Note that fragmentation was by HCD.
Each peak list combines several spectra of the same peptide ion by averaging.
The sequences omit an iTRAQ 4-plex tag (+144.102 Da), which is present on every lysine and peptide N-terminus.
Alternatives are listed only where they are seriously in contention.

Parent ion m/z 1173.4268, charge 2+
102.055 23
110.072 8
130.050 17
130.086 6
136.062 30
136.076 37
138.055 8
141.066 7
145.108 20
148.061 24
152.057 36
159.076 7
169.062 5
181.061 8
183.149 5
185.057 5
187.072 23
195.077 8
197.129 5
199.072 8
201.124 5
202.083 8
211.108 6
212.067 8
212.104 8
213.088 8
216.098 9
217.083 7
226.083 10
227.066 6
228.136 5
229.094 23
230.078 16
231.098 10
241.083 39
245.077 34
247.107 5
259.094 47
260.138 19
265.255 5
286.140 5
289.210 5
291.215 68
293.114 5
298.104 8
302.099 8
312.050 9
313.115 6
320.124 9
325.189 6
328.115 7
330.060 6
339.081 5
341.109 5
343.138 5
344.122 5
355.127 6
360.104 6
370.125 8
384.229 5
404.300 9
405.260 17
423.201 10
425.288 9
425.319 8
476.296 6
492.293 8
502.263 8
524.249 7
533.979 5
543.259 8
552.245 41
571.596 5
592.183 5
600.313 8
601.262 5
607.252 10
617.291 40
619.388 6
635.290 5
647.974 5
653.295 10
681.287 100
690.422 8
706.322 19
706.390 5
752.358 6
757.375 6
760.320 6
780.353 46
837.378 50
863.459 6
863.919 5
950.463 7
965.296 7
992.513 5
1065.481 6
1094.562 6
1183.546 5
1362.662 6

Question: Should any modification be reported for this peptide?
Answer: Yes. Modification(s): phosphorylation on S9.

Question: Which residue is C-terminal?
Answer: The residue is glutamate (E).

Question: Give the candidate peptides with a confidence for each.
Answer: DYEEVGIDS(ph)YEDEDEGEE [high]

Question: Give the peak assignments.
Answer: 148.061 = y1, 260.138 = b1, 423.201 = b2, 552.245 = b3, 681.287 = b4, 780.353 = b5, 837.378 = b6, 950.463 = b7, 1065.481 = b8, 130.050 = y1-18, 259.094 = y2-18, 524.249 = a3, 653.295 = a4, 752.358 = a5, 286.140 = int(EVG), 302.099 = int(DEG), 360.104 = int(DED), 102.055 = imm E, 136.076 = imm Y, 145.108 = cleaved tag

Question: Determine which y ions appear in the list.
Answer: y1.

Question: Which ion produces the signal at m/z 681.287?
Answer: m/z 681.287 is b4: the first 4 residues (DYEE), charge 1+.

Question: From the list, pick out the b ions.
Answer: b1, b2, b3, b4, b5, b6, b7 and b8.